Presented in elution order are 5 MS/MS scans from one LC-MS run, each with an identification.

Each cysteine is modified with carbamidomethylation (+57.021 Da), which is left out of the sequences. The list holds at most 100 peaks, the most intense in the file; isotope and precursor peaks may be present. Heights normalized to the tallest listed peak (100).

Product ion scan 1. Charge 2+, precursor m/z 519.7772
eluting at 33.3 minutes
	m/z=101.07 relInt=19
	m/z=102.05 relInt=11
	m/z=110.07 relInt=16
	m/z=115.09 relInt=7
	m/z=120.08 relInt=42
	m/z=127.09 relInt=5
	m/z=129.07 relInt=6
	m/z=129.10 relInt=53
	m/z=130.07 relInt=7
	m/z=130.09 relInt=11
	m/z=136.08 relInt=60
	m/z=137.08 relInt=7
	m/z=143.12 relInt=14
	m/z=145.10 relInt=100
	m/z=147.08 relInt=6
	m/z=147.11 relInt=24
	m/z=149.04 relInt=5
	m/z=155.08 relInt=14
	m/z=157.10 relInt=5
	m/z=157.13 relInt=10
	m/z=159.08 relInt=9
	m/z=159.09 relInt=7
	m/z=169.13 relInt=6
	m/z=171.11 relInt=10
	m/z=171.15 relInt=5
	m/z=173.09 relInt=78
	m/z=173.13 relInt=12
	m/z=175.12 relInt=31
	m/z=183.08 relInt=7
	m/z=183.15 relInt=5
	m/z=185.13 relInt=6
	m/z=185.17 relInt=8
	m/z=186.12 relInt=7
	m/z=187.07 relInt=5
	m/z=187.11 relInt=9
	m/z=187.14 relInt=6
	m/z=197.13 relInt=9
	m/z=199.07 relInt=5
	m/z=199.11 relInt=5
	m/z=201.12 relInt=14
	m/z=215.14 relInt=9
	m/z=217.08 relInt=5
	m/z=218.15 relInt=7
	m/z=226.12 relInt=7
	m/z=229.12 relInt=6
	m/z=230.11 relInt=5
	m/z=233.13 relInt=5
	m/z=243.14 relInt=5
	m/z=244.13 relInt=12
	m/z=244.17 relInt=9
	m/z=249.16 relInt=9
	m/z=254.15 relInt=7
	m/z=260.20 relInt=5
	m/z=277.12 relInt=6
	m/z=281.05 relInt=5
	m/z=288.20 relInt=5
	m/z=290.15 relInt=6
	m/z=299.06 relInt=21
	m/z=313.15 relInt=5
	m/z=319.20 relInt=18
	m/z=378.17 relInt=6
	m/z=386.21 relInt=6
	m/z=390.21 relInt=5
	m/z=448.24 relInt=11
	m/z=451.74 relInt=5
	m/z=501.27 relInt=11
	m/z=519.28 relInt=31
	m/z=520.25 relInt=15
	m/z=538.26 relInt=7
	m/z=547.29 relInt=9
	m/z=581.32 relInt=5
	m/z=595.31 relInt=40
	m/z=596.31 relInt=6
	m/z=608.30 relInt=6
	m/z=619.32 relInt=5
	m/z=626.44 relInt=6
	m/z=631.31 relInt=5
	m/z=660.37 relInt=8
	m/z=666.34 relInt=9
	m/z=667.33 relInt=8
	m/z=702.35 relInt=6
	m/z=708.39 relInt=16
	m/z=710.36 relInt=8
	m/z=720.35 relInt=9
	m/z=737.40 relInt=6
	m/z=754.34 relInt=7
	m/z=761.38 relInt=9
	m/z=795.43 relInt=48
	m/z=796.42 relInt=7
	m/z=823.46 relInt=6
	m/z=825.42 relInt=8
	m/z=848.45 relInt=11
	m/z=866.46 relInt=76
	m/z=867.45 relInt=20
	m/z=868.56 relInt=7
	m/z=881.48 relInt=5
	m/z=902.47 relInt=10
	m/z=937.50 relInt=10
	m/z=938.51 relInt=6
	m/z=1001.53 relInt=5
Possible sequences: {"TAASIFETAK": "confident"}
Chemical formula: C46H75N11O16; Bonds covered: 9 of 9
Assignments:
ion	m/z
y1	147.11
y2	218.15
y3	319.20
y4	448.24
y5	595.31
y6	708.39
y7	795.43
y8	866.46
y9	937.50
b2	173.09
b3	244.13
b7	720.35
y1-H2O	129.10
y1-NH3	130.09
y2-NH3	201.12
y8-H2O	848.45
b2-H2O	155.08
b3-H2O	226.12
b4-H2O	313.15
b7-H2O	702.35
a2	145.10
internal AS	159.08
internal AAS	230.11
internal FE	277.12
internal FET	378.17
imm E	102.05
imm F	120.08
y5 isotope	596.31
y7 isotope	796.42
y9 isotope	938.51

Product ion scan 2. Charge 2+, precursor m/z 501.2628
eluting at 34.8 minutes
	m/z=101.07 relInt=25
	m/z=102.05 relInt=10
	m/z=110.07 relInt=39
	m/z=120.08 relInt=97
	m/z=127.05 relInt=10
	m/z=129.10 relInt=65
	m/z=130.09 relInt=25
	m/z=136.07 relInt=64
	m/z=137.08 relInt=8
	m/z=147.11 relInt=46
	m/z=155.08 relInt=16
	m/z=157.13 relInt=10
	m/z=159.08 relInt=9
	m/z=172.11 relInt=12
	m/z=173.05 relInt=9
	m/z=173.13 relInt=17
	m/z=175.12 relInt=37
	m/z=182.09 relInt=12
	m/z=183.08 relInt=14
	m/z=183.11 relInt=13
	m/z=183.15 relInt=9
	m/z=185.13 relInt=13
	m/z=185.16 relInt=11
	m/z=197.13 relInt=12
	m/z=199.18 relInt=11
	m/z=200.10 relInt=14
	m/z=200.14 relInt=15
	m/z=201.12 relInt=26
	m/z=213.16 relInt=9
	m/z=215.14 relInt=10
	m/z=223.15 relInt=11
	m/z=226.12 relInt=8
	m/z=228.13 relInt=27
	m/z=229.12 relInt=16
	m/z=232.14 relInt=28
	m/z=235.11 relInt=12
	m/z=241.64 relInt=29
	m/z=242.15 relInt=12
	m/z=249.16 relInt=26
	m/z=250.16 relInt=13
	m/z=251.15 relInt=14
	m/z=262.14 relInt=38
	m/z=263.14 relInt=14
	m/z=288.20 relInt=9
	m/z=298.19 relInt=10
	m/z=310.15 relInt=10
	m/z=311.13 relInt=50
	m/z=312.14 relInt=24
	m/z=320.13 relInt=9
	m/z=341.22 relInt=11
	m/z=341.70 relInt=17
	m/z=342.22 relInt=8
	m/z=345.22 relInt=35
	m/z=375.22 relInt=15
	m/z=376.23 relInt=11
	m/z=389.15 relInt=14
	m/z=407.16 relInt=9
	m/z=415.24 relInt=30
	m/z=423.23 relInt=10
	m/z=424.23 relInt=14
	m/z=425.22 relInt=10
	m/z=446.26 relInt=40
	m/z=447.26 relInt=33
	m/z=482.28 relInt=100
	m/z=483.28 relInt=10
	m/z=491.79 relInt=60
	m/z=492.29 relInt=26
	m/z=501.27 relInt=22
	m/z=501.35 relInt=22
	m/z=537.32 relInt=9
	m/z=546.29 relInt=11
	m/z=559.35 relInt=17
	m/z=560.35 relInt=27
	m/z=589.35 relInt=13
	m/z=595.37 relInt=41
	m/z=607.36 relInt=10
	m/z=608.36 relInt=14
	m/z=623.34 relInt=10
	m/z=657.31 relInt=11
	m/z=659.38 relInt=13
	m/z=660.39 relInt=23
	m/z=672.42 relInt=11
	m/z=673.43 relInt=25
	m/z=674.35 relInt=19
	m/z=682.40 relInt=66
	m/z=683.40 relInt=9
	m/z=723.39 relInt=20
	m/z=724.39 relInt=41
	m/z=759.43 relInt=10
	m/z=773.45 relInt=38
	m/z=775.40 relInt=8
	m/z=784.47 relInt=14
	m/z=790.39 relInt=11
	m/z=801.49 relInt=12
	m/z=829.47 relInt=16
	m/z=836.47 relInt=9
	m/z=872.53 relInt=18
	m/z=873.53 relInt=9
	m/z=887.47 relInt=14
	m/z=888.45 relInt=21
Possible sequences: {"GDFSIHIGR": "confident"}
Chemical formula: C44H68N14O13; Bonds covered: 7 of 8
Assignments:
ion	m/z
y1	175.12
y2	232.14
y3	345.22
y4	482.28
y4 2+	241.64
y5	595.37
y5 2+	298.19
y6	682.40
y6 2+	341.70
y7	829.47
y7 2+	415.24
b2	173.05
b3	320.13
b4	407.16
b4-H2O	389.15
imm H	110.07
imm F	120.08
y4 2+ isotope	242.15
y6 isotope	683.40

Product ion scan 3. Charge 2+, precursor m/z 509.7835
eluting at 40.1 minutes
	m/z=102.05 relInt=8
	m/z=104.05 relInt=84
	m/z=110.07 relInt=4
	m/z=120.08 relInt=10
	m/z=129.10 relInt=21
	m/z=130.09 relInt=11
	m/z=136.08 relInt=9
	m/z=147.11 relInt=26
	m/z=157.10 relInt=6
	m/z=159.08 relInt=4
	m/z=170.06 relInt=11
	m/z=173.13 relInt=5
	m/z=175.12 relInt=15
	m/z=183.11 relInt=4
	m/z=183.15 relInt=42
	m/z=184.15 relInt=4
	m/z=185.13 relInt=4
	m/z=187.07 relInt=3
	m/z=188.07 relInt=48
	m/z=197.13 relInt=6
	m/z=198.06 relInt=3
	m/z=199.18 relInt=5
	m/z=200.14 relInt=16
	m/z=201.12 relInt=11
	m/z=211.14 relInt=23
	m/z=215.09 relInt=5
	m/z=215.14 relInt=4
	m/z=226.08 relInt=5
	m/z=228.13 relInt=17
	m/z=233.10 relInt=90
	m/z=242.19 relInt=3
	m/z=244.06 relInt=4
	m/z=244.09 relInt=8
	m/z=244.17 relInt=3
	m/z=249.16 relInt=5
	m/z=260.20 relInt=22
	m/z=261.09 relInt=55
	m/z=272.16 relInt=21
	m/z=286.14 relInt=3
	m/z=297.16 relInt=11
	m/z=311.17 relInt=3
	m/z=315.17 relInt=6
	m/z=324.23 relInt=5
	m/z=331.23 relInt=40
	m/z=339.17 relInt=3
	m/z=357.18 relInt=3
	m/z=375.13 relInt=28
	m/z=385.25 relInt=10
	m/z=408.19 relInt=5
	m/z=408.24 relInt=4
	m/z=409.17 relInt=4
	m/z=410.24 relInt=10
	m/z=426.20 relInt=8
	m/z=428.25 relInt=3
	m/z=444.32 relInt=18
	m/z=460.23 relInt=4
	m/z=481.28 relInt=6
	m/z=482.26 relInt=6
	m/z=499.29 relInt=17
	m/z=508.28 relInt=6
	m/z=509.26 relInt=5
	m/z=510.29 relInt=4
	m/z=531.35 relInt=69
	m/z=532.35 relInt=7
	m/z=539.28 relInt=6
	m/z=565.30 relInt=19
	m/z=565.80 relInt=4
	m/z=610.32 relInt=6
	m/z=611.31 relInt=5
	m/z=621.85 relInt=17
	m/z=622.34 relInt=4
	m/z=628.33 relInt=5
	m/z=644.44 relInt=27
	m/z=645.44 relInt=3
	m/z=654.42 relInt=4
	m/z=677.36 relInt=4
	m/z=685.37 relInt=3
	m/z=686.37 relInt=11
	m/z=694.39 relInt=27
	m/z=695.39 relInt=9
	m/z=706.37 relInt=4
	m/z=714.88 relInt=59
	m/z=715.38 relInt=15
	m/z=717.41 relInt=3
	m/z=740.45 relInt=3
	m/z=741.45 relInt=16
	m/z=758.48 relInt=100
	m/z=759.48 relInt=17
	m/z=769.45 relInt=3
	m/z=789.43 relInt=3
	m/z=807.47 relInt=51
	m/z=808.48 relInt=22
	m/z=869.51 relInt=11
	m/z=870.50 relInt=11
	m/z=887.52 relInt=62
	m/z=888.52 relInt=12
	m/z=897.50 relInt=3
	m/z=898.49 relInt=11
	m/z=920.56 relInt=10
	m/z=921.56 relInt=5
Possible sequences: {"MENISIALK": "confident"}
Chemical formula: C44H79N11O14S; Bonds covered: 8 of 8
Assignments:
ion	m/z
y1	147.11
y2	260.20
y3	331.23
y4	444.32
y5	531.35
y6	644.44
y7	758.48
y8	887.52
b2	261.09
b3	375.13
y1-H2O	129.10
y1-NH3	130.09
y2-H2O	242.19
y7-NH3	741.45
y8-H2O	869.51
y8-NH3	870.50
a2	233.10
internal IS-CO	173.13
internal IS-H2O	183.11
internal IA	185.13
internal NI-CO	200.14
internal IS	201.12
internal EN-H2O	226.08
internal NI	228.13
internal EN	244.09
internal SIA	272.16
internal NIS-H2O	297.16
internal NIS	315.17
internal ENI-H2O	339.17
internal ENI	357.18
internal ISIA	385.25
internal NISI	428.25
imm E	102.05
imm M	104.05
y5 isotope	532.35
y6 isotope	645.44
y7 isotope	759.48
y8 isotope	888.52

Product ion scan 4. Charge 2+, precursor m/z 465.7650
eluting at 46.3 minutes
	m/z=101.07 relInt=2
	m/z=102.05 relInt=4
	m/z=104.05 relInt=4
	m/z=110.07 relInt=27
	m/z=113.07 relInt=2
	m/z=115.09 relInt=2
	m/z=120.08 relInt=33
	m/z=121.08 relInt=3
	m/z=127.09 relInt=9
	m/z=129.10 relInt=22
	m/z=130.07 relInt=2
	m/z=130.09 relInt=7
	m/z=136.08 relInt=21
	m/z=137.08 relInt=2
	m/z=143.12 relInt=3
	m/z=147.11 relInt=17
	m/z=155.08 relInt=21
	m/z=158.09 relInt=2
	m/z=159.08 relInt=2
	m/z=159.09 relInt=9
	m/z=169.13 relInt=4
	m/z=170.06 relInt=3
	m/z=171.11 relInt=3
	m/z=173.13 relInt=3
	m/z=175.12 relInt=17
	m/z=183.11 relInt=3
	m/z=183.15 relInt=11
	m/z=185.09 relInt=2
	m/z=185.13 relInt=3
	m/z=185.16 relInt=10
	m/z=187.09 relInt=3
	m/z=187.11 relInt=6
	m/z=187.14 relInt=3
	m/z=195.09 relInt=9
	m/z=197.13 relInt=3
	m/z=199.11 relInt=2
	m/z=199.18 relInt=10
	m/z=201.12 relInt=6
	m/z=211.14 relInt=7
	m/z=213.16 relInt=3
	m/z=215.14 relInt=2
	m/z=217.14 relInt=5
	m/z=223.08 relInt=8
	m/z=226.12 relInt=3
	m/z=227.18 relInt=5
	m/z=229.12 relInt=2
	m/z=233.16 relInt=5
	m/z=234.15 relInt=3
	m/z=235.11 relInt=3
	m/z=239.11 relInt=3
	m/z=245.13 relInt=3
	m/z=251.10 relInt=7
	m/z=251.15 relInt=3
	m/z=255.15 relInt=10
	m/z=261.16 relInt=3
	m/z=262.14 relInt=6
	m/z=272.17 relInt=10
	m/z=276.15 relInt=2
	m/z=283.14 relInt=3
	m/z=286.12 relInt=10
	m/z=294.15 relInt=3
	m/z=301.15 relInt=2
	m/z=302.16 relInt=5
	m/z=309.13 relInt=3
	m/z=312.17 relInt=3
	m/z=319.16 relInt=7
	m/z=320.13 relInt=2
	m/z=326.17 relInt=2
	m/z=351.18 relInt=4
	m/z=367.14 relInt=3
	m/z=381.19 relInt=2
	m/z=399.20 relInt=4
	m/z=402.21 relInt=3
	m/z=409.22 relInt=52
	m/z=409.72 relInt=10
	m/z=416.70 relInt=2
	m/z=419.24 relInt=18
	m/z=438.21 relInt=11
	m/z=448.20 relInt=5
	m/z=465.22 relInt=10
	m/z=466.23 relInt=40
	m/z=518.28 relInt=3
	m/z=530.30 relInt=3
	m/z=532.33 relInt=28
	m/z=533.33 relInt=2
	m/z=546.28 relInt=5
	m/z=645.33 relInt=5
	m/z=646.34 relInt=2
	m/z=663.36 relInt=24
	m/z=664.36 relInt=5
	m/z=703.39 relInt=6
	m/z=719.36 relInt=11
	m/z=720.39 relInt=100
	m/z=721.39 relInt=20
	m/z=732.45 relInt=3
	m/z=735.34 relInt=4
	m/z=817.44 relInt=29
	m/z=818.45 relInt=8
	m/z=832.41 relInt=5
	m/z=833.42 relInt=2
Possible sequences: {"LPGMLFPR": "confident"}
Chemical formula: C44H71N11O9S; Bonds covered: 7 of 7
Assignments:
ion	m/z
y1	175.12
y2	272.17
y3	419.24
y4	532.33
y5	663.36
y6	720.39
y7	817.44
y7 2+	409.22
b2	211.14
b4	399.20
y1-NH3	158.09
y2-NH3	255.15
y3-NH3	402.21
a2	183.15
internal PG-CO	127.09
internal PG	155.08
internal ML-CO	217.14
internal LF-CO	233.16
internal ML	245.13
internal LF	261.16
internal PGM	286.12
internal GML	302.16
imm M	104.05
imm F	120.08
imm F isotope	121.08
y7 2+ isotope	409.72
y4 isotope	533.33
y5 isotope	664.36
y6 isotope	721.39
y7 isotope	818.45

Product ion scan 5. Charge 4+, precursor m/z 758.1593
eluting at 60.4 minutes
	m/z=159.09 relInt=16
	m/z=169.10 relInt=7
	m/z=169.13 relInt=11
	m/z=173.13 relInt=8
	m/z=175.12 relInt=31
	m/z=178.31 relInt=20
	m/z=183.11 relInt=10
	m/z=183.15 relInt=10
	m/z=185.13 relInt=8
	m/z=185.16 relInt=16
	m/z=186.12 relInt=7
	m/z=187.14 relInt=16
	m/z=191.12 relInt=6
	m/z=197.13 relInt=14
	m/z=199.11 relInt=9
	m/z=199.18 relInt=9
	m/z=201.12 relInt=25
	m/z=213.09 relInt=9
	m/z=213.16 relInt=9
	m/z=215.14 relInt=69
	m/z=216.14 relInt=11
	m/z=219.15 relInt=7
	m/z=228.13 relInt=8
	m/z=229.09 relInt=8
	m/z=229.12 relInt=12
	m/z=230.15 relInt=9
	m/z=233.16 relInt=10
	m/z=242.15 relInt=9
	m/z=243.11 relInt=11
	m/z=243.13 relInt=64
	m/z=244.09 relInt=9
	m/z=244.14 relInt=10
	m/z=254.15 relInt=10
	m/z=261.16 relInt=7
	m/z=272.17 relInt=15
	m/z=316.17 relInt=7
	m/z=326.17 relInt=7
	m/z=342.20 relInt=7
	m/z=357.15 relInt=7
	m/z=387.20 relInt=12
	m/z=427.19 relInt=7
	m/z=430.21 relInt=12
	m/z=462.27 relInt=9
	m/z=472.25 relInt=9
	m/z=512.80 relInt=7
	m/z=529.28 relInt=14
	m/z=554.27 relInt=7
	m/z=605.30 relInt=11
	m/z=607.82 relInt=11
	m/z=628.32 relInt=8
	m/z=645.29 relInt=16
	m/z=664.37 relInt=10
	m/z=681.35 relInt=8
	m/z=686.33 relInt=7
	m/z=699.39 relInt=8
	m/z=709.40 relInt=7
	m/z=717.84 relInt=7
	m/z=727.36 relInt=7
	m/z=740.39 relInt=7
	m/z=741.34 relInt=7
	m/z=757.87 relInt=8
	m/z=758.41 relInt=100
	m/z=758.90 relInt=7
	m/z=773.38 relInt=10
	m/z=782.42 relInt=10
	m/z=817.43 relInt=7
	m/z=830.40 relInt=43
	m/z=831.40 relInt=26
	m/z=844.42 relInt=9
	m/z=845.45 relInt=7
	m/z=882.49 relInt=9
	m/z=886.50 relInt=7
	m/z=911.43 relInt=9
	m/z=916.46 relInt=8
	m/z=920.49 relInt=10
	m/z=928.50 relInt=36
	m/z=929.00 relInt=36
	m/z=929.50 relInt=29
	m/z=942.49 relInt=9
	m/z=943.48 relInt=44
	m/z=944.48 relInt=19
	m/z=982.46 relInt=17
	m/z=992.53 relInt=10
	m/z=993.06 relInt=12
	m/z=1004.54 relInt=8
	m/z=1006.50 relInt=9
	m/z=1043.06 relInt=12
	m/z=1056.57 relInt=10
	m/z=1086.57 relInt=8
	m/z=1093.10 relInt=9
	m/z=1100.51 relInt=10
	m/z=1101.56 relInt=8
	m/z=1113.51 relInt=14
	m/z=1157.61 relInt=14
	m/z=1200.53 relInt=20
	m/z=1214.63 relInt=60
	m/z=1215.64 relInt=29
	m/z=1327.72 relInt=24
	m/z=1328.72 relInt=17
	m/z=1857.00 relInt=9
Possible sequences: {"LEVNNQFVTLPAYNVIGTILGKEEPDR": "fairly confident"}
Chemical formula: C136H217N35O43; Bonds covered: 14 of 26
Assignments:
ion	m/z
y1	175.12
y3	387.20
y5	645.29
y6	773.38
y7	830.40
y8	943.48
y8 2+	472.25
y9	1056.57
y10	1157.61
y11	1214.63
y11 2+	607.82
y12	1327.72
y12 2+	664.37
y18 2+	993.06
y20 2+	1093.10
b2	243.13
b3	342.20
a2	215.14
internal NNQ	357.15
a2 isotope	216.14
b2 isotope	244.14
y7 isotope	831.40
y11 isotope	1215.64
y12 isotope	1328.72

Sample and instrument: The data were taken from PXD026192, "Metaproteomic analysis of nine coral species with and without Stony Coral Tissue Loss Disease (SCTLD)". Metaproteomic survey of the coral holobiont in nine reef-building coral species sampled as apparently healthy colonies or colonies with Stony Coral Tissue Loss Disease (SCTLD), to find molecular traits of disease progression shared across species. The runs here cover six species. Experimental condition: organism: Dichocoenia stokesii; material: coral nubbin (tissue with skeleton). Protease: trypsin. The experiment used Orbitrap Fusion Lumos as its mass spectrometer.